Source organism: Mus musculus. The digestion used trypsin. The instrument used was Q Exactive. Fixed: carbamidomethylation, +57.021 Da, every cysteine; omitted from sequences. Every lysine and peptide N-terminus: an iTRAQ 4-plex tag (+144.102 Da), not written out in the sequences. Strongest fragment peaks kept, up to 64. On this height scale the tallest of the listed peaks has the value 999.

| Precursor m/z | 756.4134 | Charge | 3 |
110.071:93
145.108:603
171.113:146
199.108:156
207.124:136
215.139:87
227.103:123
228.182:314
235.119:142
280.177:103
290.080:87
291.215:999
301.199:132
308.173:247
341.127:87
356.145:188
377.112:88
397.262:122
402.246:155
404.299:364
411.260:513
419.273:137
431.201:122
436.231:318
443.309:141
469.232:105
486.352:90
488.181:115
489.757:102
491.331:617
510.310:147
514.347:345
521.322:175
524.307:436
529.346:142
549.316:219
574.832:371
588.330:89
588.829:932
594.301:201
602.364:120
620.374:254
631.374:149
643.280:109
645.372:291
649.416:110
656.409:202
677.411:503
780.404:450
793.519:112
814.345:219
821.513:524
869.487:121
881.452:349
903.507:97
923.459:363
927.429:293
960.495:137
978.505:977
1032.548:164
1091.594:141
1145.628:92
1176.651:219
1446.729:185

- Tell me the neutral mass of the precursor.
  2266.218 Da, where the mass equals 3 times (m/z − 1.00728).

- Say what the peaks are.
    291.215 y1
  404.299 y2
  491.331 y3
  620.374 y4
  780.404 y5
  881.452 y6
  978.505 y7
  489.757 y7^2
  1091.594 y8
  1446.729 y11
  308.173 b1
  436.231 b3
  549.316 b4
  821.513 b5
  411.260 b5^2
  524.307 b7^2
  1176.651 b8
  588.829 b8^2
  645.372 b9^2
  602.364 y4-H2O
  960.495 y7-H2O
  280.177 a1
  521.322 a4
  793.519 a5
  171.113 int(GL)
  199.108 int(PT)
  227.103 int(PE)
  290.080 int(CE)
  356.145 int(PEE)
  377.112 int(CES)
  443.309 int(GLK)
  469.232 int(PEEL)
  488.181 int(PTCE)
  514.347 int(AGLK)
  145.108 intact tag

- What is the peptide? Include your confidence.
  YAGLKPEELPTCESLK (firm)

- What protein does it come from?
  Phosphoglycerate mutase 2 (Pgam2, O70250), residues 142 to 157.

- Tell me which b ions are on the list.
  b1, b3, b4, b5, b7, b8 and b9.